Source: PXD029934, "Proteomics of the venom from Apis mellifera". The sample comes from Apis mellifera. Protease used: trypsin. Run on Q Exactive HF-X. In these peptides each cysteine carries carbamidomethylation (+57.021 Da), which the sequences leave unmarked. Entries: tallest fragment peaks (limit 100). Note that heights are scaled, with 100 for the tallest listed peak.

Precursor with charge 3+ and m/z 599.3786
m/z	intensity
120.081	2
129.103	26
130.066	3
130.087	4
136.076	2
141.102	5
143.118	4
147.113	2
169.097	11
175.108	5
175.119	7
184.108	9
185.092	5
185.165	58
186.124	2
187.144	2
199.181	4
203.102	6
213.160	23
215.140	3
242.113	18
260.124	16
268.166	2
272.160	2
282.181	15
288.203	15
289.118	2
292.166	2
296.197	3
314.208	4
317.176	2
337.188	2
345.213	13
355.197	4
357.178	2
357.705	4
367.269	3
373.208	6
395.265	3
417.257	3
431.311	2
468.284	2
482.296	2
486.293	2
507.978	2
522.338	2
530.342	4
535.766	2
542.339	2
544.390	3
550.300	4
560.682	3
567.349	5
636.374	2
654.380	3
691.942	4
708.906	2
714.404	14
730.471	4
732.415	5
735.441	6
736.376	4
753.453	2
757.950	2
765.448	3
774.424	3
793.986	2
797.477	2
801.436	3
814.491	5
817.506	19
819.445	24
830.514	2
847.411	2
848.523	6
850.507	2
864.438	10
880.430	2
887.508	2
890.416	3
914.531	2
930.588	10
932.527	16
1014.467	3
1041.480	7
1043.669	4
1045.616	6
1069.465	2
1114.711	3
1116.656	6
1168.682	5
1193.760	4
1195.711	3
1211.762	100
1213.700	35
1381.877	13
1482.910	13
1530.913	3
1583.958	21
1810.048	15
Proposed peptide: VLTTGLPALISWIKRK (near certain, 99%)
Modified residues: none | Bonds covered: 12 of 15 | Protein match: Melittin (MELT, P01501) | Protein positions: 51-66 | Observed mass: 1795.114 Da
Assignments: 129.103: y1-H2O; 130.087: y1-NH3; 141.102: int(PA-CO); 147.113: y1; 169.097: int(PA); 175.108: int(TT-CO); 185.092: int(TT-H2O); 185.165: a2; 187.144: int(LT-CO); 203.102: int(TT); 213.160: b2; 215.140: int(LT); 242.113: int(TTG-H2O); 260.124: int(TTG); 268.166: int(GLP); 272.160: int(TGL); 282.181: int(LPA); 296.197: b3-H2O; 314.208: b3; 373.208: int(LTTG); 395.265: int(LPAL); 431.311: y3; 482.296: int(PALIS); 522.338: y8(2+); 544.390: y4; 567.349: b6-H2O; 730.471: y5; 735.441: b8-H2O; 753.453: b8; 817.506: y6; 848.523: b9-H2O; 930.588: y7; 1043.669: y8; 1114.711: y9; 1193.760: y10-H2O; 1211.762: y10; 1381.877: y12; 1482.910: y13; 1583.958: y14